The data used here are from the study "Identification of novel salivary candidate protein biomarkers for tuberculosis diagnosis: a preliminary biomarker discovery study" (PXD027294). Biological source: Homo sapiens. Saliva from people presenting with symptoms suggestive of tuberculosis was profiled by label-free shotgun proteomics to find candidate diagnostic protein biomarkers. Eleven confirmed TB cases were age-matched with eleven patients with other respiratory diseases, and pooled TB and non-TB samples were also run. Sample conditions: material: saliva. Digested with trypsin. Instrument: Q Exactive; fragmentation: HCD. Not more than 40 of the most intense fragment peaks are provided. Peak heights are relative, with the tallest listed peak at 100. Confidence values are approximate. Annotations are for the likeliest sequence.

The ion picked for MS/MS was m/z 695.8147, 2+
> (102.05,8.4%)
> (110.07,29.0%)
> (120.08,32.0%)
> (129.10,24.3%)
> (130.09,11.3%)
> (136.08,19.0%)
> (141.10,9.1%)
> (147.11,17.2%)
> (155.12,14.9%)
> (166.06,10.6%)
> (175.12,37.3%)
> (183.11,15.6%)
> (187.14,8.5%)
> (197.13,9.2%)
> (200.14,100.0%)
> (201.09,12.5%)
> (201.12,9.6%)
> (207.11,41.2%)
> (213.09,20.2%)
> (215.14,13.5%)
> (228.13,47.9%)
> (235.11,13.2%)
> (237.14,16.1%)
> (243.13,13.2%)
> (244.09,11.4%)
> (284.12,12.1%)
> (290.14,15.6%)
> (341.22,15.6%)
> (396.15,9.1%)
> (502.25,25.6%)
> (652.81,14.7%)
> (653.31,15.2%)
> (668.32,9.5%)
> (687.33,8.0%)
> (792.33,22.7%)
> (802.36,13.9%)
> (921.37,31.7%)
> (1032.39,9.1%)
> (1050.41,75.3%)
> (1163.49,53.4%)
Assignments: 175.12 -> y1 | 792.33 -> y6 | 921.37 -> y7 | 1050.41 -> y8 | 1163.49 -> y9 | 228.13 -> b2 | 341.22 -> b3 | 200.14 -> a2 | 201.09 -> internal AE | 215.14 -> internal IE-CO | 243.13 -> internal IE | 102.05 -> Imm-E
Best hit: NLIEEC(cam)EQAER
Certainty: 99%
Other contenders: none in contention
Chemical formula: C55H91N17O23S | Species: Homo sapiens | Observed mass: 1389.615 Da | Peptide ends: one end was not made by the enzyme